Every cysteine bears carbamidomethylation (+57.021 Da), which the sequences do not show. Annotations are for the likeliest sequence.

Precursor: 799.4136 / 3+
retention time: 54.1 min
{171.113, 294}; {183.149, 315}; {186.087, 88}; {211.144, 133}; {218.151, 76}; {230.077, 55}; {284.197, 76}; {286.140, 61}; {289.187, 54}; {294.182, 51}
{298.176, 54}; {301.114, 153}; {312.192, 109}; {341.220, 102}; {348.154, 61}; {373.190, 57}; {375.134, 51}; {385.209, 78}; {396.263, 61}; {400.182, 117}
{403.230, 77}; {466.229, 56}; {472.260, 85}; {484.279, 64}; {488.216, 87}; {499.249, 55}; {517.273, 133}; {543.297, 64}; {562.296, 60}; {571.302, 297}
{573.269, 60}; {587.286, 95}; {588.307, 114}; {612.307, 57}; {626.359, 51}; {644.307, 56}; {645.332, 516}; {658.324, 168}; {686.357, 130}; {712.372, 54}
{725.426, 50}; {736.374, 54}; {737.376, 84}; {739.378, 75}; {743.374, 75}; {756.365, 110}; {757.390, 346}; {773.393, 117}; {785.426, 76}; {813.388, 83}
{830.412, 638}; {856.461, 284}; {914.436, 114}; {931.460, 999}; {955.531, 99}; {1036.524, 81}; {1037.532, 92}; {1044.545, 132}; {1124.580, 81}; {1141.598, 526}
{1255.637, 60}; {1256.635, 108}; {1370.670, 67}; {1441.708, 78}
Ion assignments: 218.151: y_2 | 289.187: y_3 | 403.230: y_4 | 517.273: y_5 | 588.307: y_6 | 645.332: y_7 | 773.393: y_8 | 830.412: y_9 | 931.460: y_10 | 466.229: y_10++ | 1044.545: y_11 | 1141.598: y_12 | 571.302: y_12++ | 1256.635: y_13 | 1370.670: y_14 | 1441.708: y_15 | 171.113: b_2 | 284.197: b_3 | 341.220: b_4 | 472.260: b_5 | 543.297: b_6 | 658.324: b_7 | 757.390: b_8 | 856.461: b_9 | 955.531: b_10 | 1255.637: b_13 | 756.365: y_8-NH3 | 813.388: y_9-NH3 | 914.436: y_10-NH3 | 1124.580: y_12-NH3 | 562.296: y_12-H2O++ | 739.378: b_8-H2O | 183.149: PI-CO internal | 186.087: AN internal | 211.144: PI internal | 230.077: ND internal | 286.140: ADV internal | 294.182: PIT-H2O internal | 301.114: AND internal | 312.192: PIT internal | 373.190: LGMA internal | 375.134: GMAD internal | 385.209: ADVV internal | 400.182: VAND internal
Candidate: AVLGMADVVVANDPITGQGANNAAK
Certainty: 99%
Calculated monoisotopic mass: 2395.2166 Da | Bonds covered: 22 of 24 | Species: Frankia alni | Order taken from the database: A1-V2, A24-K25

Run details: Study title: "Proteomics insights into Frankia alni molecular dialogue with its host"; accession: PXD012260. The material is from Frankia alni ACN14a. Conditions of this sample: strain: ACN14a. Digested with trypsin. Recorded on Q Exactive.